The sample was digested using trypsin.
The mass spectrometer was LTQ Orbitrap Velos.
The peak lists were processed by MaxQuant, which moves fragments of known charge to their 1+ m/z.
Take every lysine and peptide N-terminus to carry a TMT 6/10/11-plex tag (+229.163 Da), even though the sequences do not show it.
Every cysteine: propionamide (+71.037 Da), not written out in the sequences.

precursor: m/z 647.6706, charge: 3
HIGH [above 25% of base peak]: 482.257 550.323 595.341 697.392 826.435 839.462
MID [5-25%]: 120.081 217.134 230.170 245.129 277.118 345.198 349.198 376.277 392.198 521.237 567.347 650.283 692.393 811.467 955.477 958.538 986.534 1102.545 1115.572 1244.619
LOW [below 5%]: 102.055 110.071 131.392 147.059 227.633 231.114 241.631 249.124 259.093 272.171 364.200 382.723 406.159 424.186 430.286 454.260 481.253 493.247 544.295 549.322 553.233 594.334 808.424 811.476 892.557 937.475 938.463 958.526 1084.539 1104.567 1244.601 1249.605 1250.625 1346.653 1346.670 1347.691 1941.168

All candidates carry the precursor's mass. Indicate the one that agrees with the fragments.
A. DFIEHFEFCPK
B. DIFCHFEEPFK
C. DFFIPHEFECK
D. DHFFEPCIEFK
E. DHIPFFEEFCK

Answer E: DHIPFFEEFCK. The counts of b and y ions that match are 2 for A, 2 for B, 7 for C, 4 for D and 18 for E.

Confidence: very strong, 99%
Assignments:
- y_1 +K, 376.277
- y_2 +C, 550.323
- y_3 +F, 697.392
- y_3(2+), 349.198
- y_4 +E, 826.435
- y_5 +E, 955.477
- y_6 +F, 1102.545
- y_7 +F, 1249.605
- y_8 +P, 1346.670
- b_1 +D, 345.198
- b_2 +H, 482.257
- b_2(2+), 241.631
- b_3 +I, 595.341
- b_4 +P, 692.393
- b_5 +F, 839.462
- b_6 +F, 986.534
- b_7 +E, 1115.572
- b_8 +E, 1244.619
- y_4-H2O, 808.424
- y_5-H2O, 937.475
- y_6-H2O, 1084.539
- a_2, 454.260
- a_3, 567.347
- a_5, 811.467
- a_6, 958.538
- int(PF-CO), 217.134
- int(PF), 245.129
- int(FE-CO), 249.124
- int(EE), 259.093
- int(FE), 277.118
- int(PFF), 392.198
- int(FEE), 406.159
- int(FFE), 424.186
- int(PFFE), 521.237
- int(FFEE), 553.233
- int(PFFEE), 650.283
- immonium E, 102.055
- immonium H, 110.071
- immonium F, 120.081
- intact tag, 230.170